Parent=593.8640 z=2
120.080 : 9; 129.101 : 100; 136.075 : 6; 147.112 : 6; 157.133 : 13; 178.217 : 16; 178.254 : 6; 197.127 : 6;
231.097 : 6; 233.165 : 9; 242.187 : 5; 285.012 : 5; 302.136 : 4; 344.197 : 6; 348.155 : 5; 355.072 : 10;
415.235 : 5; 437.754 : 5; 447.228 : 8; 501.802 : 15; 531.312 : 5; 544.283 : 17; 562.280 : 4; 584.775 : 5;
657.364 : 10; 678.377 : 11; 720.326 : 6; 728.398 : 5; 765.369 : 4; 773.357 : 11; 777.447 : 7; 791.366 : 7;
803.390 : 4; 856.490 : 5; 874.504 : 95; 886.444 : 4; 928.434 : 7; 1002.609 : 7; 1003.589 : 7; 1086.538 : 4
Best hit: ALKPVFAELAK, probability 99%
Modified residues: none
Formula: C57H95N13O14
Error: +1.1 ppm
Backbone bonds with an ion: 7 of 10
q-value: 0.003
Protein: Uncharacterized protein (I4F81_011927, A0ACC3CI49)
Order not shown by the fragments: A1-L2, A7-E8, L9-A10
Annotated peaks: {"y1": 147.11, "y5": 531.31, "y6": 678.38, "y7": 777.45, "y8": 874.50, "y8^2+": 437.75, "y9": 1002.61, "y9^2+": 501.80, "b8": 856.49, "y1-H2O": 129.10, "a2": 157.13, "internal-PVF": 344.20, "internal-FAE": 348.16, "internal-PVFA": 415.24, "F immonium": 120.08}

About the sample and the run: The material is from Pyropia haitanensis. Conditions of this sample: material: thalli; treatment: desiccation to 5% relative water content. Protein digestion was performed with trypsin. How were the spectra acquired? On Orbitrap Fusion Lumos, using HCD.